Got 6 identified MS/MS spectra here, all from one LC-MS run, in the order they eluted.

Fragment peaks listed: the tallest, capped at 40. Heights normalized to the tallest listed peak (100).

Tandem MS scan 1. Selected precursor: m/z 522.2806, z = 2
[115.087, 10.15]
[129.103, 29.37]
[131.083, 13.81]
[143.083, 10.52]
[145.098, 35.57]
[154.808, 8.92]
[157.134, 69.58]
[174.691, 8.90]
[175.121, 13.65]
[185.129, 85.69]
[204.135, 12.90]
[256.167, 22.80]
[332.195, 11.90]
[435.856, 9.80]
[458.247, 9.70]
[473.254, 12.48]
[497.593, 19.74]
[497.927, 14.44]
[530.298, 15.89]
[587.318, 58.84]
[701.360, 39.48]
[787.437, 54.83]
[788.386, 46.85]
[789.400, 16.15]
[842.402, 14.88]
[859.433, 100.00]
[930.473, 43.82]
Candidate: LAASNGPTQGK, probability 0.99
Cleavages seen: 8 of 10
Observed mass: 1042.547 Da
Order not fixed by the main ion series: P7-T8, G10-K11
Peak assignments: int. AA-CO (115.087), y1-H2O (129.103), int. AA (143.083), a2 (157.134), b2 (185.129), y2 (204.135), b3 (256.167), y3 (332.195), y5 (530.298), y6 (587.318), y7 (701.360), y8 (788.386), y9-NH3 (842.402), y9 (859.433), y10 (930.473)

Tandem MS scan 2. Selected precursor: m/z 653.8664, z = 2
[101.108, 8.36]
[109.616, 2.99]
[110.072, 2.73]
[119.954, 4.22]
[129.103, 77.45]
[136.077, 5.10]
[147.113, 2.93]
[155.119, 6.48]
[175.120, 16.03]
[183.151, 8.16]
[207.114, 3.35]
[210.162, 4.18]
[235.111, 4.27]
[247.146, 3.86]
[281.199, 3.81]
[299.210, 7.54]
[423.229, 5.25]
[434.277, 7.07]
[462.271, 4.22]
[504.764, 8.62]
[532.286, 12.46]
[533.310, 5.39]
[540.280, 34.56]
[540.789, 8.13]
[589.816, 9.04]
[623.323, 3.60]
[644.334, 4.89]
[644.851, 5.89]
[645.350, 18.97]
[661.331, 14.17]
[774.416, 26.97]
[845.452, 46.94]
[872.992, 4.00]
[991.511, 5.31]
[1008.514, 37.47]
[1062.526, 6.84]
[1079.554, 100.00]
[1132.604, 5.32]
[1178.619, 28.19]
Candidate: KVAYALENKDR, probability 0.99
Cleavages seen: 8 of 10
Observed mass: 1305.718 Da
Order not fixed by the main ion series: N8-D10
Peak assignments: a1 (101.108), imm. Y (136.077), y1 (175.120), int. AY-CO (207.114), b2-H2O (210.162), int. AY (235.111), b3-H2O (281.199), b3 (299.210), y7++ (423.229), a4 (434.277), b4 (462.271), y8++ (504.764), y4 (532.286), b5 (533.310), y9++ (540.280), y10++ (589.816), p-H2O++ (644.851), p-NH3++ (645.350), y5 (661.331), y6 (774.416), y7 (845.452), y8 (1008.514), y9-NH3 (1062.526), y9 (1079.554), b10 (1132.604), y10 (1178.619)

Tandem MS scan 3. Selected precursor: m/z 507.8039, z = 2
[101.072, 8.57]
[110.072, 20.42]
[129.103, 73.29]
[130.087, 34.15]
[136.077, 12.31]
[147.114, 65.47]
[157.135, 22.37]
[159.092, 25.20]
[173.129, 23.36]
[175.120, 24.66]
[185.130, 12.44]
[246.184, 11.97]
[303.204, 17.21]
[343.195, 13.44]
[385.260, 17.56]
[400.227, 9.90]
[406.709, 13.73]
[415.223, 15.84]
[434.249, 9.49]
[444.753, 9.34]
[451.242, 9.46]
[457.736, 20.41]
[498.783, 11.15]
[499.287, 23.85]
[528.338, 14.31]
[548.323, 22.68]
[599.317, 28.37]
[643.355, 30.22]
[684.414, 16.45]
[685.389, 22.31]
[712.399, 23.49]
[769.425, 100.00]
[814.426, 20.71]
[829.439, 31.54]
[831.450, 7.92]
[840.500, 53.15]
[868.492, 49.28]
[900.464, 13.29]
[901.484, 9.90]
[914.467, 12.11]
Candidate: RLEEALGVK, probability 0.98
Cleavages seen: 4 of 8
Observed mass: 1013.593 Da
Order not fixed by the main ion series: R1-A5
Peak assignments: y1-H2O (129.103), y1-NH3 (130.087), y1 (147.114), y2 (246.184), y3 (303.204), p-NH3++ (499.287), b5 (599.317), b6 (712.399), b7 (769.425), a8 (840.500), b8 (868.492)

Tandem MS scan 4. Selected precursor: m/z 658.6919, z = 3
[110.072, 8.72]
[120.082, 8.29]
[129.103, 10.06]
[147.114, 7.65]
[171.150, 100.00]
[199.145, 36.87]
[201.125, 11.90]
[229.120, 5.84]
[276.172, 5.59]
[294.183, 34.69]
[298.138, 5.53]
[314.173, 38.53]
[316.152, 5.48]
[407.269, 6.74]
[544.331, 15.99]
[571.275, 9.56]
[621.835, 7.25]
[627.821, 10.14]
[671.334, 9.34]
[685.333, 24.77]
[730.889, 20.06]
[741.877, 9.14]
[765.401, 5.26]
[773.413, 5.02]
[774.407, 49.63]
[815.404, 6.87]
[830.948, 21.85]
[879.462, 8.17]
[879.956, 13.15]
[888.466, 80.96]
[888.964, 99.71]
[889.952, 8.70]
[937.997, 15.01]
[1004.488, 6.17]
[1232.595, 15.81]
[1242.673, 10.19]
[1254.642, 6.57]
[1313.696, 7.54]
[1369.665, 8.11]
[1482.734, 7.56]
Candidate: VVDLSFAGGLAREDHIFK, probability 0.99
Cleavages seen: 11 of 17
Observed mass: 1973.054 Da
Order not fixed by the main ion series: G8-D14
Peak assignments: imm. H (110.072), imm. F (120.082), y1-H2O (129.103), y1 (147.114), a2 (171.150), b2 (199.145), int. LS (201.125), int. DL (229.120), y2-H2O (276.172), y2 (294.183), b3 (314.173), int. DLS (316.152), y3 (407.269), y4 (544.331), y11++ (621.835), y13++ (730.889), y14-H2O++ (765.401), y14++ (774.407), y15++ (830.948), y16-H2O++ (879.462), y16-NH3++ (879.956), y16++ (888.466), y16++ isotope (888.964), y17++ (937.997), y11 (1242.673), y12 (1313.696)

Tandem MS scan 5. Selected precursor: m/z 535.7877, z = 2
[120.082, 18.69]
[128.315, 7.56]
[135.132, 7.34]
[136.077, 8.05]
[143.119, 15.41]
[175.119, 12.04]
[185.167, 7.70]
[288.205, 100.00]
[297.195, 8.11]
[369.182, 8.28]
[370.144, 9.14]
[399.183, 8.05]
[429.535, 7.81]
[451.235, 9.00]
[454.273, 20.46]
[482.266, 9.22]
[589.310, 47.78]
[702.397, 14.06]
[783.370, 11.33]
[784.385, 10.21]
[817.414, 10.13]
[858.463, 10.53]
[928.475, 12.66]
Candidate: AELPAWDIR, probability 0.90
Cleavages seen: 3 of 8
Observed mass: 1069.561 Da
Order not fixed by the main ion series: A1-A5, W6-D7
Peak assignments: y1 (175.119), y2 (288.205), b5 (482.266), y4 (589.310), b7 (783.370)

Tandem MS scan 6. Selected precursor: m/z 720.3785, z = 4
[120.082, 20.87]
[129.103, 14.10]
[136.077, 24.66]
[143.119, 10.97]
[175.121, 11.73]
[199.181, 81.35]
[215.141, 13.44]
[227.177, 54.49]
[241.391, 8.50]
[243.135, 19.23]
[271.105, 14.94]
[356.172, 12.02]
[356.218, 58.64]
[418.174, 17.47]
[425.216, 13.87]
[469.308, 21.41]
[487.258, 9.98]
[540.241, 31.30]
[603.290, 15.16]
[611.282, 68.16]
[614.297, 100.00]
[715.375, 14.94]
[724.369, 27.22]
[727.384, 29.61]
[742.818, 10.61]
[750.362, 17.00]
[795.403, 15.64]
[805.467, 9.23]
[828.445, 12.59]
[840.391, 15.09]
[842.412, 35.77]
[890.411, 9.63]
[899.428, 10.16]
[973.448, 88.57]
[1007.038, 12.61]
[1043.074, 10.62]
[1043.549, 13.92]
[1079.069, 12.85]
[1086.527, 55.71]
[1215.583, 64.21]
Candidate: IGIETEGKDDITLAKEVAEAALADYSR, probability 0.90
Cleavages seen: 8 of 26
Observed mass: 2877.485 Da
Order not fixed by the main ion series: I1-K8, D9-E19, Y25-S26
Peak assignments: imm. Y (136.077), a2 (143.119), y1 (175.121), y3 (425.216), y4 (540.241), y5 (611.282), y6 (724.369), y7 (795.403), b8 (828.445), b19++ (1007.038)

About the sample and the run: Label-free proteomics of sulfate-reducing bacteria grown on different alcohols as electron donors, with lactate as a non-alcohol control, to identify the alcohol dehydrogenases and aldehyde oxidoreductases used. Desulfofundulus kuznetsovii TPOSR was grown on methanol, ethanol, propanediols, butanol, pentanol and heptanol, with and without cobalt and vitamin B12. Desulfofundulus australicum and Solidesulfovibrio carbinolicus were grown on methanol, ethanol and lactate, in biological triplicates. Sample details: material: cells; genotype: wild type; treatment: electron donor: methanol; dose: 20 mM; medium: sulfate basal medium with cobalt and vitamin B12; time: mid-exponential phase. The proteins had been digested by trypsin. Instrument used: Orbitrap Exploris 480. Fragmentation used: HCD.